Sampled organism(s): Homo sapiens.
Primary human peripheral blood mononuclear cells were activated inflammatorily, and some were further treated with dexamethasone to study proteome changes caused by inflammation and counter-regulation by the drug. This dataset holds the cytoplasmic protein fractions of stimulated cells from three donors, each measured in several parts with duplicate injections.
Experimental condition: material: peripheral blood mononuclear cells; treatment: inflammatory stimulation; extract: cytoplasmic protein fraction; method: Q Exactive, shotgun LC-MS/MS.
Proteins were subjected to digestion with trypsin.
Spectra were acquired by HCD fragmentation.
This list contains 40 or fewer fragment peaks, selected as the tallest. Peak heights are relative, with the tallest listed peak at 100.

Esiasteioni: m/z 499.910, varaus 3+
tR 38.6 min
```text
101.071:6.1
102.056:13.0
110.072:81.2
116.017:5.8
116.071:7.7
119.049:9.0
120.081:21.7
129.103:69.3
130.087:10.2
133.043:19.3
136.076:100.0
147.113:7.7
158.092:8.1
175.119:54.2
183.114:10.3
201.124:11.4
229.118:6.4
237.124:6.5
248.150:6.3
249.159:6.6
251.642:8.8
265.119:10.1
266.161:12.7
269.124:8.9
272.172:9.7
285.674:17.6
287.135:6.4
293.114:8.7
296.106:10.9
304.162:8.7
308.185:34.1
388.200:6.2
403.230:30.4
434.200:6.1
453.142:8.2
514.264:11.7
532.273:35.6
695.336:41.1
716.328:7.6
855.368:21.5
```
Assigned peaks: 175.119: y1 +R | 304.162: y2 +E | 403.230: y3 +V | 532.273: y4 +E | 695.336: y5 +Y | 855.368: y6 +C[+57.0215] | 266.161: b2 +HK | 158.092: y1-NH3 | 287.135: y2-NH3 | 514.264: y4-H2O | 248.150: b2-H2O | 201.124: internal-EV-CO | 229.118: internal-EV | 237.124: internal-TY-CO | 265.119: internal-TY | 293.114: internal-YE | 453.142: internal-C[+57.0215]YE | 102.056: Imm-E | 110.072: Imm-H | 133.043: Imm-C(cam) | 136.076: Imm-Y
Candidates:
1) HKTYLC[+57.0215]YEVER - 0.98
Calculated monoisotopic mass: 1496.7082 Da | Explained intensity: 66% | Bonds covered: 7 of 10 | Source protein: DNA dC->dU-editing enzyme APOBEC-3A (APOBEC3A, P31941) | Position in protein: 29-39 | Protein's organism: Homo sapiens